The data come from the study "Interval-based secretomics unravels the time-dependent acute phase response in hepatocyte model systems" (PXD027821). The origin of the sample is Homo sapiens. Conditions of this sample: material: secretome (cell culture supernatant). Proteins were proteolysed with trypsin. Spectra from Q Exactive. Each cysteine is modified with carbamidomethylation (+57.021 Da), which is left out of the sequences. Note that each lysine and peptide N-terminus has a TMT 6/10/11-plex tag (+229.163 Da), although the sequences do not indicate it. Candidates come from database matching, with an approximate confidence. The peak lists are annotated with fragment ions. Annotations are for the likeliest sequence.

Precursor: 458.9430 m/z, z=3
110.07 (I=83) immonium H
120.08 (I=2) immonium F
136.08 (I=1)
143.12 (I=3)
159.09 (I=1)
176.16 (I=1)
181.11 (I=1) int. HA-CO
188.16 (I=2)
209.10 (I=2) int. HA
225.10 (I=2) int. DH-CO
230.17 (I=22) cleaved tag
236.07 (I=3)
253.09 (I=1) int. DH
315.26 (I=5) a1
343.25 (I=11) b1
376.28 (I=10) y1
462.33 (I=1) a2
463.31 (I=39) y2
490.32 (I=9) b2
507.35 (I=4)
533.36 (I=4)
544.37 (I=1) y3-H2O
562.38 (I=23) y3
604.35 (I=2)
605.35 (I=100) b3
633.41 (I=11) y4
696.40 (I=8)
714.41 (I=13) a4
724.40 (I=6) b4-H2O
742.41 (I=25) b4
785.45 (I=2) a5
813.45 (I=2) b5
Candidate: LFDHAVSK (prob. 99%)
Mods: only the fixed ones | Elemental formula: C58[13C]8H105N13[15N]2O16 | Calculated monoisotopic mass: 1373.8073 Da | Order not shown by the fragments: none